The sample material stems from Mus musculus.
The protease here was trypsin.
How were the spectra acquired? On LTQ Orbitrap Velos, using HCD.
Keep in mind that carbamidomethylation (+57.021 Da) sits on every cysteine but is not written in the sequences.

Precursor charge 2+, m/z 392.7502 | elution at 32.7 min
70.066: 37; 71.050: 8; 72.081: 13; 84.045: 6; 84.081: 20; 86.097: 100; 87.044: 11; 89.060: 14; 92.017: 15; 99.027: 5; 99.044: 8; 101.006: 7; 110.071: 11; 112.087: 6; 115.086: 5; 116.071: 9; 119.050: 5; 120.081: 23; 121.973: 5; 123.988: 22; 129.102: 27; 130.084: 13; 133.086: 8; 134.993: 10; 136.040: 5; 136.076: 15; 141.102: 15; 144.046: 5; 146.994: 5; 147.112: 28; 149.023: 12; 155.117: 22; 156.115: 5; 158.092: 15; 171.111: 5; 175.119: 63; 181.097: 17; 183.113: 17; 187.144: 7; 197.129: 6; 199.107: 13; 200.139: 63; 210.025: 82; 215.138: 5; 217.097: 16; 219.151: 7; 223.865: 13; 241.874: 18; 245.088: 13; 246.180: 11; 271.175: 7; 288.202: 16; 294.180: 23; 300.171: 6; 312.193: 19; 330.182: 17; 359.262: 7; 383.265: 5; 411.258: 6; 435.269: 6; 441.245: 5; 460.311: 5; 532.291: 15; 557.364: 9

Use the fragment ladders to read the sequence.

From precursor m/z 392.7502 and charge 2+, the neutral mass comes to 783.486 Da.

Take water plus a proton (19.018) as the start and read the y series from the C-terminus:
y1 147.112: +128.094 = K
y2 246.180: +99.068 = V
y3 359.262: +113.082 = L/I
y4 460.311: +101.049 = T
y5 557.364: +97.053 = P
Last y -> MH+ (whole peptide): 227.13 = perhaps A + R, or L/I + N, or Q + V (order unknown)

Result: [227.13 Da]PTLVK, incomplete where a mass is shown. L is written for L/I.

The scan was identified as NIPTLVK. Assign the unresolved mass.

- NI: calculated 227.127, observed 227.13
Its calculated mass is 783.485 Da, and the precursor gives 783.486.

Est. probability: 0.95
Ion assignments:
imm. L/I	86.10
a_2	200.14
imm. P	70.07
y_1	147.11
y_1-H2O	129.10
int(IPT-H2O)	294.18
imm. K-NH3	84.08
int(IPT)	312.19
imm. V	72.08
y_1-NH3	130.08
y_2	246.18
y_5	557.36
y_3	359.26
int(PTLV)	411.26
y_4	460.31